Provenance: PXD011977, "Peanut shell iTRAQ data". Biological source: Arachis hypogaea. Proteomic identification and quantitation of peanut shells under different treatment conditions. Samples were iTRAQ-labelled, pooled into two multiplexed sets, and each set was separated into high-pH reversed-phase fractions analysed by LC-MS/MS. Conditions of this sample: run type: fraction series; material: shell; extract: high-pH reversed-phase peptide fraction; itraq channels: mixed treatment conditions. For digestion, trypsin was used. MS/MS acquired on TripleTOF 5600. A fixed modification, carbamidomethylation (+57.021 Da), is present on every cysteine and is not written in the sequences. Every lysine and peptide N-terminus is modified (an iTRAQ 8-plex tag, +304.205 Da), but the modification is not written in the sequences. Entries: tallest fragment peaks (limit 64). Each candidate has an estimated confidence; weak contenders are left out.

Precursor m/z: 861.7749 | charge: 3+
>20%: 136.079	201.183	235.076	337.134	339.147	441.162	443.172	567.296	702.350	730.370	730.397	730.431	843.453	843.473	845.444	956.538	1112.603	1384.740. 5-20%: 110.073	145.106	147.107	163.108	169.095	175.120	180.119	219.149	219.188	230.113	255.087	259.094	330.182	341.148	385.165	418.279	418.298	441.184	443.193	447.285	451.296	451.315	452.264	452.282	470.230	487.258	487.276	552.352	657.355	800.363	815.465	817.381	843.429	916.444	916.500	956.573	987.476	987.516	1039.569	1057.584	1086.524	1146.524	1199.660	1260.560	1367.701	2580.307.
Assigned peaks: 175.120 = y1 | 452.282 = b1 | 470.230 = y4-NH3 | 487.258 = y4 | 567.296 = b2 | 702.350 = y7 | 730.370 = b3 | 800.363 = y8-NH3 | 815.465 = a4 | 817.381 = y8 | 843.453 = b4 | 916.444 = y9 | 956.538 = b5 | 987.476 = y10 | 1039.569 = b6-H2O | 1057.584 = b6 | 1086.524 = y11 | 1199.660 = y12 | 1367.701 = b9-NH3 | 1384.740 = b9
Sequences that fit:
- FDYILTQQALVAVDSGAPTNR 0.99
Modified residues: only the fixed ones
Elemental formula: C108[13C]7H183N30[15N]O36
Calculated mass: 2582.3647 Da
Mass error: -23.9 ppm
Intensity explained: 28%
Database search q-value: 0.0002
Stretches of unproven order: Q7-A9, S15-A17, P18-N20